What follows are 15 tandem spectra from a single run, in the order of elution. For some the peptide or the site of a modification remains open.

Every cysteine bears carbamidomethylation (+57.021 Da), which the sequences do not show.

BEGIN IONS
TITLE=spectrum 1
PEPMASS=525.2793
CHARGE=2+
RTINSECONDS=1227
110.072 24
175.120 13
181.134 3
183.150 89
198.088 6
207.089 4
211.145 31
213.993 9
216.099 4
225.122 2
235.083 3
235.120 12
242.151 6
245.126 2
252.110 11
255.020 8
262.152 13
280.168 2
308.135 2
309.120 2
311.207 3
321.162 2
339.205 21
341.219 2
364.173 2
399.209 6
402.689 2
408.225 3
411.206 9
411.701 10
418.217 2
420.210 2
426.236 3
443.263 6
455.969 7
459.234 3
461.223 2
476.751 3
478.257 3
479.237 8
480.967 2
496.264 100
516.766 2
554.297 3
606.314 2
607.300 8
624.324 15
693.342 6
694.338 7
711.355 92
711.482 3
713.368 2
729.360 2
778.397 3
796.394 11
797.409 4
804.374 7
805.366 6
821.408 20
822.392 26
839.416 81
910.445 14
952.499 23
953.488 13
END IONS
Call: PLQSQPHSR (99%)
Chemical formula: C44H72N16O14
Bonds covered: 8 of 8
Taxon: Homo sapiens
Residues the ladder does not order: none
Assignments:
  110.07 H immonium
  175.12 y1
  183.15 a2
  198.09 internal QS-H2O
  211.15 b2
  216.10 internal QS
  235.12 internal PH
  242.15 internal LQ
  245.13 y2-NH3
  262.15 y2
  311.21 a3
  339.21 b3
  399.21 y3
  408.23 b4-H2O
  411.21 y7-H2O(2+)
  411.70 y7-NH3(2+)
  420.21 y7(2+)
  426.24 b4
  476.75 y8(2+)
  478.26 y4-H2O
  479.24 y4-NH3
  496.26 y4
  516.77 precursor-NH3(2+)
  554.30 b5
  606.31 y5-H2O
  607.30 y5-NH3
  624.32 y5
  693.34 y6-H2O
  711.36 y6
  821.41 y7-H2O
  822.39 y7-NH3
  839.42 y7
  952.50 y8

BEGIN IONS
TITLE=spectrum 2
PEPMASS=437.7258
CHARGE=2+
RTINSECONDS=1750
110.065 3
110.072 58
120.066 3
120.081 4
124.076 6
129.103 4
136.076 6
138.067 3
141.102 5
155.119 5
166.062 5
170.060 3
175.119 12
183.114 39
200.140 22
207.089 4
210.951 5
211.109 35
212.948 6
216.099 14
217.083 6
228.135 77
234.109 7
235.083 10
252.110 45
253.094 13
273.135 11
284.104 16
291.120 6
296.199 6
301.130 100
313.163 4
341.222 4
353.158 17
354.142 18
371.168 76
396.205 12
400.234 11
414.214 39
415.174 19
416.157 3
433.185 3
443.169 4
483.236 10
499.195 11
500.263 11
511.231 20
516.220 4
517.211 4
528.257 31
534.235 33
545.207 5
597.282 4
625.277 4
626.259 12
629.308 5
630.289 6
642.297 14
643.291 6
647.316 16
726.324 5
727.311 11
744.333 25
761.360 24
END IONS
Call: INIYHNT (99%)
Chemical formula: C39H59N11O12
Bonds covered: 6 of 6
Taxon: Homo sapiens
Residues the ladder does not order: none
Assignments:
  110.07 H immonium
  120.07 y1
  136.08 Y immonium
  200.14 a2
  211.11 b2-NH3
  216.10 y2-H2O
  217.08 y2-NH3
  228.14 b2
  234.11 y2
  252.11 internal HN
  273.14 internal YH-CO
  301.13 internal YH
  341.22 b3
  353.16 y3-H2O
  354.14 y3-NH3
  371.17 y3
  414.21 internal IYH
  415.17 internal YHN
  516.22 y4-H2O
  517.21 y4-NH3
  528.26 internal NIYH
  534.24 y4
  629.31 y5-H2O
  630.29 y5-NH3
  647.32 y5
  744.33 y6-NH3
  761.36 y6

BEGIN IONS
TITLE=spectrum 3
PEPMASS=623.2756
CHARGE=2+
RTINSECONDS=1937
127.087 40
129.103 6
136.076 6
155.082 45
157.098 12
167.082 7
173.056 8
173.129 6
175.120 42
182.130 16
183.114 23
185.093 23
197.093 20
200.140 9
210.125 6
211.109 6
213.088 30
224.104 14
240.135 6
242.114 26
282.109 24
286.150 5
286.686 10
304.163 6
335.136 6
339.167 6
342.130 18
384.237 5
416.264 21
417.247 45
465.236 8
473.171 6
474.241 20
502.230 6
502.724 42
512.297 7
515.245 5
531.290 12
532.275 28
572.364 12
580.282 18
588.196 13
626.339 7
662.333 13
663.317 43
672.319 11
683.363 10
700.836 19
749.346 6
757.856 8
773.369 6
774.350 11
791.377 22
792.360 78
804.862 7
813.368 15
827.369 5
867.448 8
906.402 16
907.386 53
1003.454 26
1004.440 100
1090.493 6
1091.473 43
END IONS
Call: GPSPDEMDIQ[+0.9840]R (99%)
Chemical formula: C50H80N14O21S
Bonds covered: 9 of 10
Taxon: Homo sapiens
Residues the ladder does not order: G1-P2
Assignments:
  127.09 a2
  155.08 b2
  157.10 internal PS-CO
  167.08 internal PS-H2O
  175.12 y1
  185.09 internal PS
  213.09 internal PD
  224.10 b3-H2O
  242.11 b3
  286.15 y2-H2O
  304.16 y2
  339.17 b4
  342.13 internal PDE
  417.25 y3
  473.17 internal PDEM
  502.72 y8(2+)
  515.25 y4-NH3
  532.28 y4
  588.20 internal PDEMD
  663.32 y5
  774.35 y6-H2O
  792.36 y6
  907.39 y7
  1004.44 y8
  1091.47 y9

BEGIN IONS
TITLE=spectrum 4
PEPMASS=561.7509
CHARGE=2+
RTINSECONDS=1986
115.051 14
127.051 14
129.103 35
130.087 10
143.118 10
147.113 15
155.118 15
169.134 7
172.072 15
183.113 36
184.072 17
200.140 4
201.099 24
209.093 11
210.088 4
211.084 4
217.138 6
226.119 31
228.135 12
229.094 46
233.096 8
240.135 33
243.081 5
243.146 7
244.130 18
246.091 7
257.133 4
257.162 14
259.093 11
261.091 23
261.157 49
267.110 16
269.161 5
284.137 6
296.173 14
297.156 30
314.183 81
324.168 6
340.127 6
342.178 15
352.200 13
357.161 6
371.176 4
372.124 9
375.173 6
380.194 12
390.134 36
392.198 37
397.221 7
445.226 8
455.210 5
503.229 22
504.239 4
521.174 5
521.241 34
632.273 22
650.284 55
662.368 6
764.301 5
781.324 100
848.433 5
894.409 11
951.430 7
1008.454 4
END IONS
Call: GGGGLMEEMNK (99%)
Chemical formula: C44H75N13O17S2
Bonds covered: 9 of 10
Taxon: Homo sapiens
Residues the ladder does not order: none
Assignments:
  115.05 b2
  129.10 y1-H2O
  130.09 y1-NH3
  147.11 y1
  172.07 b3
  201.10 a4
  211.08 b4-H2O
  228.14 internal GGL
  229.09 b4
  233.10 internal ME-CO
  243.08 internal ME-H2O
  243.15 y2-H2O
  244.13 y2-NH3
  246.09 internal MN
  259.09 internal EE
  261.09 internal ME
  261.16 y2
  314.18 a5
  324.17 b5-H2O
  342.18 b5
  372.12 internal MEE-H2O
  375.17 y3-NH3
  390.13 internal MEE
  392.20 y3
  455.21 b6-H2O
  503.23 y4-H2O
  521.17 internal MEEM
  521.24 y4
  632.27 y5-H2O
  650.28 y5
  764.30 y6-NH3
  781.32 y6
  894.41 y7
  951.43 y8
  1008.45 y9

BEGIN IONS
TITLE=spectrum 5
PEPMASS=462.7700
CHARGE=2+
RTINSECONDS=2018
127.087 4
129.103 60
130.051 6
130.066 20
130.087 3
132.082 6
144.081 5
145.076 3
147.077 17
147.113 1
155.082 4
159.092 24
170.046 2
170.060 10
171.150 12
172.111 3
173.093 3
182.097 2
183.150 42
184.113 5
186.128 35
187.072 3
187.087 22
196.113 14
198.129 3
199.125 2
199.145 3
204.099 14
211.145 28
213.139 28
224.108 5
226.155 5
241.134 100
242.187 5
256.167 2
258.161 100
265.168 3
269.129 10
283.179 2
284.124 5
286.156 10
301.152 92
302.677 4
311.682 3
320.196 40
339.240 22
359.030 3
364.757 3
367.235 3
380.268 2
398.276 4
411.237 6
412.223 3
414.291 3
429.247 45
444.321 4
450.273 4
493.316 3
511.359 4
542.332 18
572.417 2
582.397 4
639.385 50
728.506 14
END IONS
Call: WVPIKPGQ (99%)
Chemical formula: C45H69N11O10
Bonds covered: 6 of 7
Taxon: Homo sapiens
Residues the ladder does not order: W1-V2
Assignments:
  127.09 internal PG-CO
  130.05 y1-NH3
  147.08 y1
  155.08 internal PG
  159.09 W immonium
  183.15 internal PI-CO
  187.07 y2-NH3
  204.10 y2
  211.15 internal PI
  226.16 internal KP
  242.19 internal IK
  258.16 a2
  283.18 internal KPG
  284.12 y3-NH3
  286.16 b2
  301.15 y3
  311.68 y6-NH3(2+)
  320.20 y6(2+)
  339.24 internal PIK
  411.24 y4-H2O
  412.22 y4-NH3
  429.25 y4
  493.32 internal PIKPG
  542.33 y5
  639.39 y6

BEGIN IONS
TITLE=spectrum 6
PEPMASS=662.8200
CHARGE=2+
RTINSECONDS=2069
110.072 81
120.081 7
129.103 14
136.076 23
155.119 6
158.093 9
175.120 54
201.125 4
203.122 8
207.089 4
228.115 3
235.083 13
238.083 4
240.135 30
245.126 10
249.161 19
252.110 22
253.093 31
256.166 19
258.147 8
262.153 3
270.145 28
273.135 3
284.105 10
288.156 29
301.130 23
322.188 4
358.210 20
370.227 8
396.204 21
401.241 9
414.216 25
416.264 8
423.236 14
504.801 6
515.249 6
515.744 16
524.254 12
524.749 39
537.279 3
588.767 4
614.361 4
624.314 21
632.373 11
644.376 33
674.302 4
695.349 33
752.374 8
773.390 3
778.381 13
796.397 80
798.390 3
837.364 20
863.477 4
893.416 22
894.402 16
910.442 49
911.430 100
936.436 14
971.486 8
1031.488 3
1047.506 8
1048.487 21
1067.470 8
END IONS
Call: IYHN[+0.9840]TASNTFR (99%)
Chemical formula: C58H85N17O19
Bonds covered: 9 of 10
Taxon: Homo sapiens
Residues the ladder does not order: I1-Y2
Assignments:
  110.07 H immonium
  120.08 F immonium
  136.08 Y immonium
  158.09 y1-NH3
  175.12 y1
  249.16 a2
  253.09 internal HN[+0.9840]
  273.14 internal YH-CO
  301.13 internal YH
  322.19 y2
  396.20 b3-H2O
  414.22 b3
  423.24 y3
  515.74 y9-H2O(2+)
  524.75 y9(2+)
  537.28 y4
  624.31 y5
  695.35 y6
  778.38 y7-H2O
  796.40 y7
  893.42 y8-H2O
  894.40 y8-NH3
  911.43 y8
  1048.49 y9

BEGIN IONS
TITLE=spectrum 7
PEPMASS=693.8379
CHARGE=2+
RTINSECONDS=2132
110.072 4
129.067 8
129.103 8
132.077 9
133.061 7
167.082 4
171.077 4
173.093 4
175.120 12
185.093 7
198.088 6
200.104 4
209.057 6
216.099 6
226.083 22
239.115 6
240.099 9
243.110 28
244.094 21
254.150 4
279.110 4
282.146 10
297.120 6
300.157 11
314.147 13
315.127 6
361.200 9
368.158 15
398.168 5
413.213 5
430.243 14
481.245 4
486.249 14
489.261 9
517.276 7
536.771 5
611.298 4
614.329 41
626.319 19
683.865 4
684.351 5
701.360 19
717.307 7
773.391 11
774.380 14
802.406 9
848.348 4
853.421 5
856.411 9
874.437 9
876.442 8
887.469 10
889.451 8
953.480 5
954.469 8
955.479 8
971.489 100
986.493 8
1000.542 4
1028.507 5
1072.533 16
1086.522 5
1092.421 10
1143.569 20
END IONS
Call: NQATPTFHQWR as its M+1 isotope (90%)
Chemical formula: C62H88N20O17
Bonds covered: 9 of 10
Taxon: Homo sapiens
Residues the ladder does not order: N1-Q2
Assignments:
  110.07 H immonium
  173.09 internal AT
  175.12 y1
  200.10 internal QA
  226.08 b2-NH3
  243.11 b2
  282.15 internal TPT-H2O
  297.12 b3-NH3
  300.16 internal TPT
  314.15 b3
  361.20 y2
  398.17 b4-NH3
  486.25 y7(2+)
  489.26 y3
  536.77 y8(2+)
  611.30 internal PTFHQ
  626.32 y4
  773.39 y5
  874.44 y6
  953.48 y7-H2O
  954.47 y7-NH3
  955.48 y7-NH3+i
  971.49 y7
  1072.53 y8
  1143.57 y9

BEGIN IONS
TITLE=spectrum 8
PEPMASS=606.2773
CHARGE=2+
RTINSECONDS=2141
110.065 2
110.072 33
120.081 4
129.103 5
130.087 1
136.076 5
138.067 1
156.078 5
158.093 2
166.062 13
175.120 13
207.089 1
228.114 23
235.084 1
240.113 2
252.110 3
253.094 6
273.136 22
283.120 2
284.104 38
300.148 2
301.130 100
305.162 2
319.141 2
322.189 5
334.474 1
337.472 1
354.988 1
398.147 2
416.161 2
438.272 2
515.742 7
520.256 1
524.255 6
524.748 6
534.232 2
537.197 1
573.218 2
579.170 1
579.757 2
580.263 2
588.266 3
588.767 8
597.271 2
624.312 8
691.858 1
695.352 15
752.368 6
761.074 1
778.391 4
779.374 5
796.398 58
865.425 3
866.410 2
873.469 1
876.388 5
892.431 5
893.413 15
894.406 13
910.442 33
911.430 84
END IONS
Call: YHN[+0.9840]TASNTFR (99%)
Chemical formula: C52H74N16O18
Bonds covered: 7 of 9
Taxon: Homo sapiens
Residues the ladder does not order: S6-T8
Assignments:
  110.07 H immonium
  120.08 F immonium
  136.08 Y immonium
  158.09 y1-NH3
  175.12 y1
  253.09 internal HN[+0.9840]
  273.14 a2
  283.12 b2-H2O
  301.13 b2
  305.16 y2-NH3
  322.19 y2
  398.15 b3-H2O
  416.16 b3
  515.74 y9-H2O(2+)
  520.26 y4-NH3
  524.75 y9(2+)
  597.27 precursor-H2O(2+)
  624.31 y5
  695.35 y6
  778.39 y7-H2O
  779.37 y7-NH3
  796.40 y7
  893.41 y8-H2O
  894.41 y8-NH3
  911.43 y8

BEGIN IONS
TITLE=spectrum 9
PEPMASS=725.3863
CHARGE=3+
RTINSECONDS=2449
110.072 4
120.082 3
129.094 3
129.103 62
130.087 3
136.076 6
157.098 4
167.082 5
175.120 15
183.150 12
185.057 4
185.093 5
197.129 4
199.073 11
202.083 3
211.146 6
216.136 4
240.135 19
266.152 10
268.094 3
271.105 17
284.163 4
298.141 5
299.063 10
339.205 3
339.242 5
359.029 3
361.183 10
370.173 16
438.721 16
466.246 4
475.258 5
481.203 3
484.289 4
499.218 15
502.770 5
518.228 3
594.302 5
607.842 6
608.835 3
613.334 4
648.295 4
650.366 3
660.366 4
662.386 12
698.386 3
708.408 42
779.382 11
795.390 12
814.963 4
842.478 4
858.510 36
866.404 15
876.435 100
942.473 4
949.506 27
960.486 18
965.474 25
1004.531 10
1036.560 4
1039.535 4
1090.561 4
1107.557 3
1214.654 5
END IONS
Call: DDTSKKWVPIKPGQQGFSR (90%)
Chemical formula: C97H152N28O29
Bonds covered: 7 of 18
Taxon: Homo sapiens
Residues the ladder does not order: D1-V8, P9-I10, G13-Q14, G16-S18
Assignments:
  120.08 F immonium
  175.12 y1
  339.24 internal PIK
  438.72 y8(2+)
  466.25 y4
  502.77 y9(2+)
  594.30 y5
  607.84 y11(2+)
  698.39 b12(2+)
  779.38 y7
  876.44 y8
  942.47 b8-H2O
  960.49 b8
  1004.53 y9
  1039.54 b9-H2O
  1214.65 y11

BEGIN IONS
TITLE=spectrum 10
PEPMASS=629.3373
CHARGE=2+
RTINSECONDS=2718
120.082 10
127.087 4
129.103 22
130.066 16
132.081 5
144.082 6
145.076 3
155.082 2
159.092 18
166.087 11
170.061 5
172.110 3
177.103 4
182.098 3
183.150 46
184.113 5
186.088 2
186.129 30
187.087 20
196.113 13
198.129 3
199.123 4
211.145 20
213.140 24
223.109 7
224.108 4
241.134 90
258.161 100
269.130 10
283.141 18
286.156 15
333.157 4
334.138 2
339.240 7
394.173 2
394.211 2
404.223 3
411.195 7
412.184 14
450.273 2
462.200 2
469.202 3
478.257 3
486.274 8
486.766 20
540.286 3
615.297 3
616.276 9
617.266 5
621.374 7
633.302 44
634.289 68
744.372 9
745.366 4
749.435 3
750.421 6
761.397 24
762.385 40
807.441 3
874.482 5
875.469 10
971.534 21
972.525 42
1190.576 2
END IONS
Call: WVPIKPGQ[+0.9840]QGF (85%); alternatively WVPIKPGQQ[+0.9840]GF (15%)
Positional isomers that this scan does not fully resolve.
Chemical formula: C61H88N14O15
Bonds covered: 6 of 10
Taxon: Homo sapiens
Residues the ladder does not order: W1-V2, P6-Q9
Assignments, assuming the first:
  120.08 F immonium
  159.09 W immonium
  166.09 y1
  223.11 y2
  258.16 a2
  286.16 b2
  333.16 y3-H2O
  339.24 internal PIK
  412.18 internal PGQ[+0.9840]Q
  462.20 y4-H2O
  478.26 y9-NH3(2+)
  486.77 y9(2+)
  617.27 y6-NH3
  634.29 y6
  762.39 y7
  875.47 y8
  972.53 y9

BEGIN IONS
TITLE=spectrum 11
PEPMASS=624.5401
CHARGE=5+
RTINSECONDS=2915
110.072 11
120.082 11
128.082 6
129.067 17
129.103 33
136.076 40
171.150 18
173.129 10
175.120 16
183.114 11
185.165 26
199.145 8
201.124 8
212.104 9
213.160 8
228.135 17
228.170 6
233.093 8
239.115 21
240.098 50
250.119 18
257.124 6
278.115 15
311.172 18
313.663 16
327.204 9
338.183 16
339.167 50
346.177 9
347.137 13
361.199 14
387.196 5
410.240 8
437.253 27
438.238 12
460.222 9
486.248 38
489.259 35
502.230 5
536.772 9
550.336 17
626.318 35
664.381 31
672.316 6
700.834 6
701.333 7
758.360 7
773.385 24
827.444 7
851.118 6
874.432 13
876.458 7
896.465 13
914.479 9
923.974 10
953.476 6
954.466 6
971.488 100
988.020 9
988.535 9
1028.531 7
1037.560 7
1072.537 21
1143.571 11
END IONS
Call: QQVVINYSIVKGLKYNQATPTFHQWR (99%)
Chemical formula: C144H220N40O38
Bonds covered: 14 of 25
Taxon: Homo sapiens
Residues the ladder does not order: V3-I5, N6-I9, G12-Q17
Assignments:
  110.07 H immonium
  120.08 F immonium
  136.08 Y immonium
  171.15 internal VV-CO
  173.13 internal SI-CO
  175.12 y1
  183.11 internal SI-H2O
  185.17 internal VI-CO
  199.15 internal VV
  201.12 internal SI
  213.16 internal VI
  228.14 internal QV
  228.17 internal VK
  239.12 b2-H2O
  240.10 b2-NH3
  250.12 internal NY-CO
  257.12 b2
  278.12 internal NY
  313.66 y4(2+)
  327.20 internal QVV
  338.18 b3-H2O
  339.17 b3-NH3
  346.18 internal PTF
  361.20 y2
  387.20 y5(2+)
  437.25 b4-H2O
  438.24 b4-NH3
  486.25 y7(2+)
  489.26 y3
  536.77 y8(2+)
  550.34 b5-H2O
  626.32 y4
  664.38 b6-H2O
  773.39 y5
  827.44 b7-H2O
  851.12 y21(3+)
  874.43 y6
  914.48 b8-H2O
  923.97 y15(2+)
  953.48 y7-H2O
  954.47 y7-NH3
  971.49 y7
  988.02 y16(2+)
  1037.56 y17(2+)
  1072.54 y8
  1143.57 y9

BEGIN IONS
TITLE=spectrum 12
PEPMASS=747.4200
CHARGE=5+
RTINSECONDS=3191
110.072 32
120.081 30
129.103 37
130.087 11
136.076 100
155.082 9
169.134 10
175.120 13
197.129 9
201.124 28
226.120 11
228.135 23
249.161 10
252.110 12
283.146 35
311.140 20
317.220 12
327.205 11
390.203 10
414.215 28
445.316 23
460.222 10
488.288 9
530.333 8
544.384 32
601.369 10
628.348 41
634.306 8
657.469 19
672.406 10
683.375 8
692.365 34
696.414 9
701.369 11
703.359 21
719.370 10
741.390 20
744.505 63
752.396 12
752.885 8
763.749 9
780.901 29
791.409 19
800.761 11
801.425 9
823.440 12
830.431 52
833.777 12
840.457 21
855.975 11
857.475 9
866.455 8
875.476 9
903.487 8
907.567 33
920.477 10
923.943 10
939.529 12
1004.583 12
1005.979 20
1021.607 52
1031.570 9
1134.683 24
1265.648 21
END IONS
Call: IYHNTASNTFRVVGVKLQDQQVVINYSIVKGLK as its M+1 isotope (85%)
Chemical formula: C169H275N47O48
Bonds covered: 14 of 32
Taxon: Homo sapiens
Residues the ladder does not order: I1-H3, N4-V13, K16-Q21, G31-K33
Assignments:
  110.07 H immonium
  120.08 F immonium
  129.10 y1-H2O
  130.09 y1-NH3
  136.08 Y immonium
  201.12 internal SI
  228.14 internal QV
  249.16 a2
  252.11 internal HN
  317.22 y3
  327.21 internal QVV
  414.22 b3
  445.32 y4
  544.38 y5
  657.47 y6
  744.51 y7
  752.40 b13(2+)
  780.90 b14(2+)
  800.76 b21(3+)
  830.43 b15(2+)
  833.78 b22(3+)
  907.57 y8
  1004.58 y9-NH3
  1021.61 y9
  1134.68 y10

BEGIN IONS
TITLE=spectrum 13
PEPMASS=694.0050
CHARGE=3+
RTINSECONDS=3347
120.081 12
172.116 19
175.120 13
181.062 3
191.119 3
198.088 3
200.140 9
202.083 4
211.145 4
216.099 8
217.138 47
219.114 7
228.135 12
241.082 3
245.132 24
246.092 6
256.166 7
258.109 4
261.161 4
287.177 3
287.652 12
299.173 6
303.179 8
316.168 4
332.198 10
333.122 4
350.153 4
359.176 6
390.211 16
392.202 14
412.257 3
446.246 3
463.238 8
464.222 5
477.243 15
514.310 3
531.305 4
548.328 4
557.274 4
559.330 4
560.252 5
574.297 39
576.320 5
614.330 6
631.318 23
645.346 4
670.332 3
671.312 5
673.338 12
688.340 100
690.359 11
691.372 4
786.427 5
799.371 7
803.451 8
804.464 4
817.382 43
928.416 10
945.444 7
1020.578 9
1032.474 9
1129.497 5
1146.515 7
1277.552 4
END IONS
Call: MLFALNIMNSQEGGPSSQR (99%)
Chemical formula: C87H142N26O29S2
Bonds covered: 16 of 18
Taxon: Homo sapiens
Residues the ladder does not order: M1-L2, N6-I7
Assignments:
  120.08 F immonium
  175.12 y1
  191.12 internal FA-CO
  198.09 internal SQ-H2O
  200.14 internal LN-CO
  202.08 internal NS
  216.10 internal SQ
  217.14 a2
  219.11 internal FA
  228.14 internal LN
  245.13 b2
  246.09 internal MN
  258.11 internal QE
  261.16 internal LF
  287.65 y5(2+)
  299.17 internal ALN
  303.18 y2
  332.20 internal LFA
  333.12 internal MNS
  359.18 internal NIM
  390.21 y3
  392.20 b3
  412.26 internal ALNI
  463.24 b4
  464.22 y9-H2O(2+)
  477.24 y4
  548.33 a5
  557.27 y5-NH3
  574.30 y5
  576.32 b5
  631.32 y6
  670.33 y7-H2O
  671.31 y7-NH3
  673.34 b6-NH3
  688.34 y7
  786.43 b7-NH3
  799.37 y8-H2O
  803.45 b7
  817.38 y8
  928.42 y9-NH3
  945.44 y9
  1032.47 y10
  1129.50 y11-NH3
  1146.52 y11
  1277.55 y12

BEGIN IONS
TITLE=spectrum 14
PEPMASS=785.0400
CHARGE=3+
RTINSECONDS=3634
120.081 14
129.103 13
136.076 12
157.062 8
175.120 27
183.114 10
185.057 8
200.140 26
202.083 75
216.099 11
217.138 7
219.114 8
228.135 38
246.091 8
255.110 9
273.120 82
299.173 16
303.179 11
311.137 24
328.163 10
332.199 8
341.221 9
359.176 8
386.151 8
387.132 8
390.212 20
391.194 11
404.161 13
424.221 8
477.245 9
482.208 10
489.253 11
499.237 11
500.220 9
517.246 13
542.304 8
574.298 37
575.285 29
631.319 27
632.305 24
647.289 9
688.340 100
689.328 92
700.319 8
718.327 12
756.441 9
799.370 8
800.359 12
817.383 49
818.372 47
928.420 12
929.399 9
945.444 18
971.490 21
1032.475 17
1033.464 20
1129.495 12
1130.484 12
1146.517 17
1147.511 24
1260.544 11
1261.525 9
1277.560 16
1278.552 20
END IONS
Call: SNAMLFALN[+0.9840]IMNSQEGGPSSQR (45%); alternatively SNAMLFALNIMNSQEGGPSSQR as its M+1 isotope (40%); alternatively SNAMLFALNIMN[+0.9840]SQEGGPSSQR (10%)
Taxon: Homo sapiens
Assignments, assuming the first:
  120.08 F immonium
  175.12 y1
  185.06 b2-NH3
  202.08 b2
  216.10 internal SQ
  219.11 internal FA
  246.09 internal MN
  255.11 b3-H2O
  273.12 b3
  303.18 y2
  332.20 internal LFA
  359.18 internal IMN
  386.15 b4-H2O
  387.13 b4-NH3
  390.21 y3
  404.16 b4
  477.25 y4
  489.25 a5
  499.24 b5-H2O
  500.22 b5-NH3
  517.25 b5
  574.30 y5
  631.32 y6
  647.29 b6-NH3
  688.34 y7
  718.33 b7-NH3
  799.37 y8-H2O
  800.36 y8-NH3
  817.38 y8
  928.42 y9-NH3
  945.44 y9
  1032.48 y10
  1129.50 y11-NH3
  1146.52 y11
  1260.54 y12-NH3
  1277.56 y12

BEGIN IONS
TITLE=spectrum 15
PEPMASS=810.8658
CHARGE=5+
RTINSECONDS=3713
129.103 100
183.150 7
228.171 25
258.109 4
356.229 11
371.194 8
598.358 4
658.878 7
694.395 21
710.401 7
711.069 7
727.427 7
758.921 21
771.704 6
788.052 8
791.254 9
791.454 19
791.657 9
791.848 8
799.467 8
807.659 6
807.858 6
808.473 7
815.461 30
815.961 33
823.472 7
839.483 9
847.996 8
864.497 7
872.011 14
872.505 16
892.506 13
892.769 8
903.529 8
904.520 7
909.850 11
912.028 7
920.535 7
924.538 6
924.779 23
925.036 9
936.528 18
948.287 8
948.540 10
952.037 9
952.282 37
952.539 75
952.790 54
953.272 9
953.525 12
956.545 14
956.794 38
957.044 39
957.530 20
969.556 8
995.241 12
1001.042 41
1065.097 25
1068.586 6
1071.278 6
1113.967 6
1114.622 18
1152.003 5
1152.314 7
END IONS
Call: VKQELLEEVKKELQKVKEEIIEAFVQELRKRGSP (90%)
Chemical formula: C181H309N49O55
Bonds covered: 16 of 33
Taxon: Homo sapiens
Residues the ladder does not order: V1-K2, E4-L5, E7-V9, K10-E12, L13-Q14, F24-P34
Assignments:
  228.17 b2
  356.23 b3
  371.19 internal QEL
  598.36 b5
  658.88 y11(2+)
  694.40 y12(2+)
  710.40 y18(3+)
  727.43 b12(2+)
  758.92 y13(2+)
  815.46 y14(2+)
  815.96 y14(2+)+i
  823.47 b7-NH3
  839.48 b14-NH3(2+)
  848.00 b14(2+)
  872.01 y15(2+)
  872.51 y15(2+)+i
  903.53 b15-NH3(2+)
  912.03 b15(2+)
  924.54 y8-H2O
  936.53 y16(2+)
  1001.04 y17(2+)
  1065.10 y18(2+)
  1068.59 b9
  1113.97 y28(3+)
  1114.62 y19(2+)

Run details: Sample origin: Homo sapiens. The fragmentation method was HCD.